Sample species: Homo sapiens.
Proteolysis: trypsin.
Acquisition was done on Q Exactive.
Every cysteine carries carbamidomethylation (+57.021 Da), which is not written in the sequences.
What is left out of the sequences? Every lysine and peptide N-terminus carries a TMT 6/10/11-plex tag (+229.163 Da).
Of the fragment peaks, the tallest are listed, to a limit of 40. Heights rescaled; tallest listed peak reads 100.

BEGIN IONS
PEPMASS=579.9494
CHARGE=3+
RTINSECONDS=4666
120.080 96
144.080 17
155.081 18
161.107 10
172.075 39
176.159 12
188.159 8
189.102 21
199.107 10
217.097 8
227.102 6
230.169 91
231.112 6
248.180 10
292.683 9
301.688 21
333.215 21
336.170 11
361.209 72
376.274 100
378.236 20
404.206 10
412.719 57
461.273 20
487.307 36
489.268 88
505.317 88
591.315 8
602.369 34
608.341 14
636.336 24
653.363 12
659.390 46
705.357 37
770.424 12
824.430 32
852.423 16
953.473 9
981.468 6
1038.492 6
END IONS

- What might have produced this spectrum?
  1. MQFS(+79.97)FEGPEK: 99%

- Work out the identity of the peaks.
  120.080 imm(F), 155.081 internal GP, 199.107 internal PE-CO, 227.102 internal PE, 230.169 intact tag, 292.683 y3-H2O++, 301.688 y3++, 333.215 a1, 361.209 b1, 376.274 y1, 461.273 a2, 487.307 y2-H2O, 489.268 b2, 505.317 y2, 602.369 y3, 608.341 a3, 636.336 b3, 659.390 y4, 705.357 b4-H3PO4, 770.424 y5-H2O, 852.423 b5-H3PO4, 981.468 b6-H3PO4, 1038.492 b7-H3PO4

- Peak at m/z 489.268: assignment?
  The identity of the m/z 489.268 peak is b2: the first 2 residues (MQ), charge 1+.